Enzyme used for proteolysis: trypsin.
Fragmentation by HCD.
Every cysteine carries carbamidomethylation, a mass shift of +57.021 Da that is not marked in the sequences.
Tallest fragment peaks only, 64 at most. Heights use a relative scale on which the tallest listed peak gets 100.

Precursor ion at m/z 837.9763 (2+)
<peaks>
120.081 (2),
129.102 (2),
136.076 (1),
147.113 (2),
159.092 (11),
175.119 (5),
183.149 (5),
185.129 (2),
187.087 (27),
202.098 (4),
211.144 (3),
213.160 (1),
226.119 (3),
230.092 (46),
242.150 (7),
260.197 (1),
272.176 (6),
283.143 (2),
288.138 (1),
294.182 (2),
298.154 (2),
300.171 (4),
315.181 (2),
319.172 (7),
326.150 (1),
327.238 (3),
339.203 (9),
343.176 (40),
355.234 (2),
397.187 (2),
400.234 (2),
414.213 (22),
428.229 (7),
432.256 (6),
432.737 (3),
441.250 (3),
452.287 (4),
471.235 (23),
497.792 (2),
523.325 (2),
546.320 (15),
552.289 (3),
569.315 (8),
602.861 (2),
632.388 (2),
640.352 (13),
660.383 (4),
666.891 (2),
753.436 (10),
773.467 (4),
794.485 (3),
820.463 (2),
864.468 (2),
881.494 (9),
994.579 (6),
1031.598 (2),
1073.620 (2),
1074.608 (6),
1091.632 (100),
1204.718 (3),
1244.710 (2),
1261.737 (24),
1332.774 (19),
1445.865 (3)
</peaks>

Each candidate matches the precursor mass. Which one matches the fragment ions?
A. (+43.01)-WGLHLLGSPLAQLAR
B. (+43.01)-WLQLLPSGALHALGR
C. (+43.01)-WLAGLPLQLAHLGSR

Answer: C
The b and y ions that match come to 3 for A, 13 for B and 22 for C.

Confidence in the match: 0.99
Peak identities: 175.119 [y1]; 319.172 [y3]; 432.256 [y4]; 569.315 [y5]; 640.352 [y6]; 753.436 [y7]; 881.494 [y8]; 441.250 [y8++]; 994.579 [y9]; 497.792 [y9++]; 1091.632 [y10]; 546.320 [y10++]; 1204.718 [y11]; 602.861 [y11++]; 1261.737 [y12]; 1332.774 [y13]; 666.891 [y13++]; 1445.865 [y14]; 230.092 [b1]; 343.176 [b2]; 414.213 [b3]; 471.235 [b4]; 552.289 [y5-NH3]; 864.468 [y8-NH3]; 432.737 [y8-NH3++]; 1073.620 [y10-H2O]; 1074.608 [y10-NH3]; 1244.710 [y12-NH3]; 202.098 [a1]; 315.181 [a2]; 183.149 [internal LP-CO]; 185.129 [internal LA]; 211.144 [internal LP]; 242.150 [internal LQ]; 339.203 [internal PLQ]; 355.234 [internal LQL]; 452.287 [internal LPLQ]; 523.325 [internal PLQLA]; 660.383 [internal PLQLAH]; 159.092 [imm(W)]